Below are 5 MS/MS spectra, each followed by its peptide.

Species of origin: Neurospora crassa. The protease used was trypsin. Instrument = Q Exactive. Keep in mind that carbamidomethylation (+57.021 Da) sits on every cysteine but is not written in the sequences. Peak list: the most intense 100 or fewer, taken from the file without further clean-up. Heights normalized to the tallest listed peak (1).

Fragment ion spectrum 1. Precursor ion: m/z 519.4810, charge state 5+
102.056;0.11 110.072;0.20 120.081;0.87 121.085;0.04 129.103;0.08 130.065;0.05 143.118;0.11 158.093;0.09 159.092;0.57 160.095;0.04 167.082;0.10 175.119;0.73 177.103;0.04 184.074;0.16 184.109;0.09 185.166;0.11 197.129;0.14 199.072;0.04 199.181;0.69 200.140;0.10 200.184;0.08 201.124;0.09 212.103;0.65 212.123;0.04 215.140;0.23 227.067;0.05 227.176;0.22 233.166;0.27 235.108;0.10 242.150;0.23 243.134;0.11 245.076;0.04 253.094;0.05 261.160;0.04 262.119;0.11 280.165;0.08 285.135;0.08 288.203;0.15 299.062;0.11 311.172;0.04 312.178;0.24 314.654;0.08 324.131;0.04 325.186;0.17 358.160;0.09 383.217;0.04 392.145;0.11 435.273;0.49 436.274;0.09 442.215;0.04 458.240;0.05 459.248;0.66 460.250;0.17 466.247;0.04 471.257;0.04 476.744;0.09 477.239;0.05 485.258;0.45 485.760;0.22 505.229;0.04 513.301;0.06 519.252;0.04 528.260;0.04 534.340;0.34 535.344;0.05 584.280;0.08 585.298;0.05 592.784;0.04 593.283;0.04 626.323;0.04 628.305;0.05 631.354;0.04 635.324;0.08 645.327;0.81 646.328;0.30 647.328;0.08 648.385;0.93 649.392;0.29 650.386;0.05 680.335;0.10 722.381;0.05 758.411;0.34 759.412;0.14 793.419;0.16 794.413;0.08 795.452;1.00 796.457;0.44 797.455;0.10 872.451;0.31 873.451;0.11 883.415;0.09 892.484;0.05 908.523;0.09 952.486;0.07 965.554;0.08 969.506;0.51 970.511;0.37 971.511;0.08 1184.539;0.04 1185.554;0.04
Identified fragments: 175.119 is y1, 312.178 is y2, 459.248 is y3, 645.327 is y4, 758.411 is y5, 872.451 is y6, 969.506 is y7, 485.258 is y7++, 227.176 is b2, 158.093 is y1-NH3, 628.305 is y4-NH3, 314.654 is y4-NH3++, 952.486 is y7-NH3, 476.744 is y7-NH3++, 199.181 is a2, 184.109 is internal PN-CO, 197.129 is internal VP, 212.103 is internal PN, 215.140 is internal LE-CO, 227.067 is internal ED-H2O, 233.166 is internal FI-CO, 243.134 is internal LE, 245.076 is internal ED, 253.094 is internal HD, 261.160 is internal FI, 285.135 is internal FH, 311.172 is internal VPN, 324.131 is internal AHD, 325.186 is internal PNI, 358.160 is internal LED, 392.145 is internal EDF, 505.229 is internal LEDF, 102.056 is imm E, 110.072 is imm H, 120.081 is imm F, 159.092 is imm W, 121.085 is imm F isotope, 160.095 is imm W isotope, 200.184 is a2 isotope, 460.250 is y3 isotope, 485.760 is y7++ isotope, 646.328 is y4 isotope, 647.328 is y4 2nd isotope, 759.412 is y5 isotope, 873.451 is y6 isotope, 970.511 is y7 isotope, 971.511 is y7 2nd isotope
Peptide call: ILEDFIAHDKDILVPNIWFHR selected as M+2, highly likely
Chemical formula: C123H183N31O31; Share of listed intensity explained: 61%

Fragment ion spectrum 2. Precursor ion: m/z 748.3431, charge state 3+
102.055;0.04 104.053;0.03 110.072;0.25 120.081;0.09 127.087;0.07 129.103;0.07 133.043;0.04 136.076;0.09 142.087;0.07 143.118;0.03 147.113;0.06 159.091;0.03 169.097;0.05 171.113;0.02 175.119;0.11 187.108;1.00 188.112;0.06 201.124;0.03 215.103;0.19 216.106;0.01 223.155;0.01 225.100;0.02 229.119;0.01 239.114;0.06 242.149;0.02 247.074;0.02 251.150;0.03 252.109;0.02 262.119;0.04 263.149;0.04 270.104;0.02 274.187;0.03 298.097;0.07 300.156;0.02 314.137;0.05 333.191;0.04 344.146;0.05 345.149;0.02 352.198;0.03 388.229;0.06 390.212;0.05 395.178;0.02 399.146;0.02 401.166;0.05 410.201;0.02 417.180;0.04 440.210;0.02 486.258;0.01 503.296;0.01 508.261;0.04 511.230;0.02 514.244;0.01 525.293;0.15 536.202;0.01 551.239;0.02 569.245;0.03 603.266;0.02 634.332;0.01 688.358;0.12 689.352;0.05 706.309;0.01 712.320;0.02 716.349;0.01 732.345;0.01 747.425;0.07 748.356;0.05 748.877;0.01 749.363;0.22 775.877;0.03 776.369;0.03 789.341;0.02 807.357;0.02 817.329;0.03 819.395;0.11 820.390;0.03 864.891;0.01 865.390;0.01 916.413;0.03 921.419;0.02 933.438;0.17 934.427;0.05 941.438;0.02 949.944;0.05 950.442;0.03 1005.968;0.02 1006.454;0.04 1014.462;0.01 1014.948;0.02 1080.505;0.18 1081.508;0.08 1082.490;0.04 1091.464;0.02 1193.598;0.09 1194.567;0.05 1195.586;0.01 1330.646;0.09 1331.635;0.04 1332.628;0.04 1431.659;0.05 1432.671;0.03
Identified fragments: 175.119 is y1, 274.187 is y2, 388.229 is y3, 525.293 is y4, 263.149 is y4++, 688.358 is y5, 819.395 is y6, 410.201 is y6++, 933.438 is y7, 1080.505 is y8, 1193.598 is y9, 1330.646 is y10, 716.349 is y11++, 864.891 is y13++, 949.944 is y15++, 1014.462 is y16++, 215.103 is b2, 344.146 is b3, 401.166 is b4, 514.244 is b5, 712.320 is b12++, 508.261 is y4-NH3, 916.413 is y7-NH3, 775.877 is y12-H2O++, 776.369 is y12-NH3++, 941.438 is y15-NH3++, 1005.968 is y16-NH3++, 187.108 is a2, 486.258 is a5, 143.118 is internal GL-CO, 171.113 is internal GL, 201.124 is internal VE-CO, 223.155 is internal HL-CO, 229.119 is internal VE, 239.114 is internal HT, 251.150 is internal HL, 252.109 is internal HN, 262.119 is internal FN, 270.104 is internal CH-CO, 298.097 is internal CH, 300.156 is internal EGL, 352.198 is internal THL, 399.146 is internal CHT, 536.202 is internal CHTH, 102.055 is imm E, 104.053 is imm M, 110.072 is imm H, 120.081 is imm F, 133.043 is imm C(cam), 136.076 is imm Y, 188.112 is a2 isotope, 216.106 is b2 isotope, 345.149 is b3 isotope, 865.390 is y13++ isotope, 950.442 is y15++ isotope, 1081.508 is y8 isotope
Peptide call: DVEGLCHTHLFNMYHNVR selected as M+1, almost certain
Chemical formula: C97H144N30O28S2; Share of listed intensity explained: 70%

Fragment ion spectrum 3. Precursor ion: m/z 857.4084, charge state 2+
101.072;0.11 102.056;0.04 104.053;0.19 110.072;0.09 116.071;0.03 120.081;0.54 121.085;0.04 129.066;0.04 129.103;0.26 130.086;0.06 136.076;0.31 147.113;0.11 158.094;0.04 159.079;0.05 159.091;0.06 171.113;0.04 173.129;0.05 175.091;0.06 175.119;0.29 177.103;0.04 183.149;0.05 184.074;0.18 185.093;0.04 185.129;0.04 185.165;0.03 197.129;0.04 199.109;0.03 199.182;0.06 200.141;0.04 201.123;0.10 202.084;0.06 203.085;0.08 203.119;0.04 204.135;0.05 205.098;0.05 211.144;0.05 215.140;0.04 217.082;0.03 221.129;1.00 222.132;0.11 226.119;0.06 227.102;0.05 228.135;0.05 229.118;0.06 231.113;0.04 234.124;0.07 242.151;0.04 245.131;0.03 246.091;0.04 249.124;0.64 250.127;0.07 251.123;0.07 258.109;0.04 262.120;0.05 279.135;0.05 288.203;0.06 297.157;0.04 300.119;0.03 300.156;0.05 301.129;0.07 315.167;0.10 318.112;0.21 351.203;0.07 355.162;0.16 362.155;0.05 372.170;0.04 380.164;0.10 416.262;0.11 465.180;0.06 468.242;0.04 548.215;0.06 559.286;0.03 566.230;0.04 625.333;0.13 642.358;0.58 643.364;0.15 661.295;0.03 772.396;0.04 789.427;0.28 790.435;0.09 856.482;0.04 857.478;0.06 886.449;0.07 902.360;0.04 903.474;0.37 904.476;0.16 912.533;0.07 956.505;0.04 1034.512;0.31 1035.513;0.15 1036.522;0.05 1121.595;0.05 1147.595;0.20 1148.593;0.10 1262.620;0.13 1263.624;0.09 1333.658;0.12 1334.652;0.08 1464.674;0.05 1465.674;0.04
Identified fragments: 175.119 is y1, 288.203 is y2, 416.262 is y3, 642.358 is y5, 789.427 is y6, 903.474 is y7, 1034.512 is y8, 1147.595 is y9, 1262.620 is y10, 1333.658 is y11, 249.124 is b2, 380.164 is b3, 566.230 is b5, 158.094 is y1-NH3, 625.333 is y5-NH3, 772.396 is y6-NH3, 886.449 is y7-NH3, 231.113 is b2-H2O, 362.155 is b3-H2O, 548.215 is b5-H2O, 221.129 is a2, 175.091 is internal MA-CO, 199.109 is internal PE-CO, 201.123 is internal DL-CO, 203.085 is internal MA, 227.102 is internal PE, 229.118 is internal DL, 234.124 is internal NF-CO, 242.151 is internal QI, 245.131 is internal LM, 246.091 is internal MN, 258.109 is internal EQ, 262.120 is internal NF, 300.156 is internal ADL, 318.112 is internal MAD, 355.162 is internal PEQ, 465.180 is internal FMAD, 101.072 is imm Q, 102.056 is imm E, 104.053 is imm M, 120.081 is imm F, 121.085 is imm F isotope, 222.132 is a2 isotope, 250.127 is b2 isotope, 643.364 is y5 isotope, 790.435 is y6 isotope, 904.476 is y7 isotope, 1035.513 is y8 isotope, 1036.522 is y8 2nd isotope, 1148.593 is y9 isotope, 1263.624 is y10 isotope, 1334.652 is y11 isotope
Peptide call: TFMADLMNFPEQIR selected as M+1, almost certain
Chemical formula: C76H117N19O22S2; Share of listed intensity explained: 72%

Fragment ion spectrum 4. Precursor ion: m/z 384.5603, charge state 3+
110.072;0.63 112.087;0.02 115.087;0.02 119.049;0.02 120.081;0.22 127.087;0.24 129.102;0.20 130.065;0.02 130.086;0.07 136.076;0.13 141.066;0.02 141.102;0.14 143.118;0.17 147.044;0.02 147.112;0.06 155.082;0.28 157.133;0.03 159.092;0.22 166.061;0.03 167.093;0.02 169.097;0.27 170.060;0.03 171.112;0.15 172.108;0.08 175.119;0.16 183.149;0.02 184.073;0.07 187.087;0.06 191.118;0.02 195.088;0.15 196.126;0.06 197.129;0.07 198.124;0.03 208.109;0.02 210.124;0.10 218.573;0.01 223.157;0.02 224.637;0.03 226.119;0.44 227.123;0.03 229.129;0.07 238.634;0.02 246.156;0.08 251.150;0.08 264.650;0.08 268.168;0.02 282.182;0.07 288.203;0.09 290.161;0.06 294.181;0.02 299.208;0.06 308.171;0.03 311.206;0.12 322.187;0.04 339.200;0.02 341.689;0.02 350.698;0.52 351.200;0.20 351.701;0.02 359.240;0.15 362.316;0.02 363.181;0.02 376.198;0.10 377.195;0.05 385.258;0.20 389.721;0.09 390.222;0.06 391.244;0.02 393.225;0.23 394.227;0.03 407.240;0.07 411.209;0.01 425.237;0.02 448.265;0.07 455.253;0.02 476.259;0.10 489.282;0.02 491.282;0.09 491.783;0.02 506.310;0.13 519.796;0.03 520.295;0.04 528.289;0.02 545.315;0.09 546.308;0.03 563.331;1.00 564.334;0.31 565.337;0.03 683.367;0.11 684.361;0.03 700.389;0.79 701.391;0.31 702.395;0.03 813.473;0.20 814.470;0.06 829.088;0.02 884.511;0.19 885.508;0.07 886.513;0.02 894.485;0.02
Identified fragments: 246.156 is y2, 393.225 is y3, 506.310 is y4, 563.331 is y5, 700.389 is y6, 350.698 is y6++, 813.473 is y7, 407.240 is y7++, 884.511 is y8, 491.282 is y9++, 519.796 is y10++, 171.112 is b2, 268.168 is b3, 339.200 is b4, 172.108 is y1-NH3, 229.129 is y2-NH3, 376.198 is y3-NH3, 489.282 is y4-NH3, 546.308 is y5-NH3, 683.367 is y6-NH3, 143.118 is a2, 311.206 is a4, 127.087 is internal GP-CO, 141.102 is internal PA-CO, 155.082 is internal GP, 167.093 is internal HG-CO, 169.097 is internal PA, 195.088 is internal HG, 223.157 is internal LH-CO, 226.119 is internal GPA, 251.150 is internal LH, 282.182 is internal PAL, 308.171 is internal LHG, 322.187 is internal ALH, 476.259 is internal PALHG, 110.072 is imm H, 120.081 is imm F, 227.123 is internal GPA isotope, 351.200 is y6++ isotope, 351.701 is y6++ 2nd isotope, 394.227 is y3 isotope, 491.783 is y9++ isotope, 520.295 is y10++ isotope, 564.334 is y5 isotope, 565.337 is y5 2nd isotope, 701.391 is y6 isotope, 702.395 is y6 2nd isotope, 814.470 is y7 isotope, 885.508 is y8 isotope, 886.513 is y8 2nd isotope
Peptide call: IGPALHGLFGR[Methyl], highly likely
Chemical formula: C54H86N16O12; Share of listed intensity explained: 74%

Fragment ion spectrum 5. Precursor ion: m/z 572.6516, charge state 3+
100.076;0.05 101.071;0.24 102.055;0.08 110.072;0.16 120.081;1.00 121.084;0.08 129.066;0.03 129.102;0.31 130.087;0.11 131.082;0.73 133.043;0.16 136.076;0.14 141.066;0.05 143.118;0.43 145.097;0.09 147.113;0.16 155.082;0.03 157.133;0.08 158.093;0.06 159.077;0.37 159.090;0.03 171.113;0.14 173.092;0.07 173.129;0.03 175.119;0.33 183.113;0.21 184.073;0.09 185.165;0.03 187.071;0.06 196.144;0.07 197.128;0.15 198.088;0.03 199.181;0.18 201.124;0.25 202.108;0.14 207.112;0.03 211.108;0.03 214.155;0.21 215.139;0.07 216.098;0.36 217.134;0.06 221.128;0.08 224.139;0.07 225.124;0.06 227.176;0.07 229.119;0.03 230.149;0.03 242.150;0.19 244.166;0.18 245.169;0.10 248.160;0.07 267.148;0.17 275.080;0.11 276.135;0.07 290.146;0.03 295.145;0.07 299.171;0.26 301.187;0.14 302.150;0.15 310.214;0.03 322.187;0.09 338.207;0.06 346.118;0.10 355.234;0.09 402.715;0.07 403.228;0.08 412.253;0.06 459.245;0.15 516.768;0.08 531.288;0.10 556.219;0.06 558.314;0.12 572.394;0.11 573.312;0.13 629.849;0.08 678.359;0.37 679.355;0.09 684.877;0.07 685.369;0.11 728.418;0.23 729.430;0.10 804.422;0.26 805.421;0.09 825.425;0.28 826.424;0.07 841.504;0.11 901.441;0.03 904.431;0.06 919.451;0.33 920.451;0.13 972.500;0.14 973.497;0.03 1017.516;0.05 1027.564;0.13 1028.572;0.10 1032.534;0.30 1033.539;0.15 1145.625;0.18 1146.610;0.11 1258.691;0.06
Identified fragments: 147.113 is y1, 248.160 is y2, 804.422 is y7, 402.715 is y7++, 919.451 is y8, 1032.534 is y9, 516.768 is y9++, 1145.625 is y10, 1258.691 is y11, 629.849 is y11++, 159.077 is b2, 216.098 is b3, 129.102 is y1-H2O, 130.087 is y1-NH3, 230.149 is y2-H2O, 301.187 is y3-H2O, 901.441 is y8-H2O, 684.877 is y12-H2O++, 685.369 is y12-NH3++, 141.066 is b2-H2O, 198.088 is b3-H2O, 131.082 is a2, 242.150 is internal AGI, 299.171 is internal GIQ, 355.234 is internal IQL, 412.253 is internal GIQL, 101.071 is imm Q, 102.055 is imm E, 805.421 is y7 isotope, 920.451 is y8 isotope, 1033.539 is y9 isotope
Peptide call: SAGIQLLLDAEREATK selected as M+1, almost certain
Chemical formula: C73H127N21O26; Share of listed intensity explained: 38%